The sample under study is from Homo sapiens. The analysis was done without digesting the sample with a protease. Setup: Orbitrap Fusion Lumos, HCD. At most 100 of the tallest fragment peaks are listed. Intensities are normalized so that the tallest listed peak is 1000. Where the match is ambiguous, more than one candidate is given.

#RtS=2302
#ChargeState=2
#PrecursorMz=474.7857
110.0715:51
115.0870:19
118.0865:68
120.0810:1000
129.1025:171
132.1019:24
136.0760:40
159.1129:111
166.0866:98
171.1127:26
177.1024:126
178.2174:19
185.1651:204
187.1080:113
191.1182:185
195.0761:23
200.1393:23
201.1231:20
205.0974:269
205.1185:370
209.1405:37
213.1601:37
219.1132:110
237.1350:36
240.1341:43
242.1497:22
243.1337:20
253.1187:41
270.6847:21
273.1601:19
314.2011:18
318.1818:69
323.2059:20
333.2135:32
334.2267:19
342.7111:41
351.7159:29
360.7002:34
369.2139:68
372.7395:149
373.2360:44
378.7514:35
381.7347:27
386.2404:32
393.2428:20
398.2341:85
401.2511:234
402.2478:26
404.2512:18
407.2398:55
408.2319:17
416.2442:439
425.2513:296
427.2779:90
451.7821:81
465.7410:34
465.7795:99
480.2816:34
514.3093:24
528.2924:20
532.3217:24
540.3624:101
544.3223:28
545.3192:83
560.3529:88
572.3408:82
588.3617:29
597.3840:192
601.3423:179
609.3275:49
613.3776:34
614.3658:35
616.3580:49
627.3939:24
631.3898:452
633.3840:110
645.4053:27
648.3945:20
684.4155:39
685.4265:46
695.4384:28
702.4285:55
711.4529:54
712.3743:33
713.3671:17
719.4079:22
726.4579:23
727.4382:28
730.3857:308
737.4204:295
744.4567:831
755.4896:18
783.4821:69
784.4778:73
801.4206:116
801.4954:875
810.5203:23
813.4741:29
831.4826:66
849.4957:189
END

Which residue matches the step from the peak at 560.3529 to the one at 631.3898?
The separation is 71.0369, consistent with alanine (A) at residue mass 71.0371.

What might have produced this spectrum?
FGLARAKSV - 99%

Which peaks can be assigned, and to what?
{"y1": 118.0865, "imm F": 120.0810, "int GL": 171.1127, "a2": 177.1024, "y2-H2O": 187.1080, "int AK": 200.1393, "b2": 205.0974, "y2": 205.1185, "int GLA": 242.1497, "b5²⁺": 273.1601, "b3": 318.1818, "y3": 333.2135, "y7²⁺": 372.7395, "y4-H2O": 386.2404, "y8²⁺": 401.2511, "y4": 404.2512, "b8-H2O²⁺": 407.2398, "b8²⁺": 416.2442, "int ARAK": 427.2779, "prec-H2O²⁺": 465.7795, "b5-NH3": 528.2924, "b5": 545.3192, "y5": 560.3529, "a6": 588.3617, "y6-H2O": 613.3776, "y6-NH3": 614.3658, "b6": 616.3580, "y6": 631.3898, "y7-H2O": 726.4579, "b7": 744.4567, "y8-H2O": 783.4821, "y8": 801.4954, "b8-H2O": 813.4741, "b8": 831.4826}

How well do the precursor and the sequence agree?
We calculate m/z 474.7849, so the error is +1.7 ppm.

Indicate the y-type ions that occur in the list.
y1, y2, y3, y4, y5, y6, y7 and y8.

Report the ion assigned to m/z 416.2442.
The peak at m/z 416.2442 comes from b8²⁺, that is, the first 8 residues (FGLARAKS), charge 2+.

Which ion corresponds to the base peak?
What appears at m/z 120.0810 is imm F, namely the immonium ion of phenylalanine.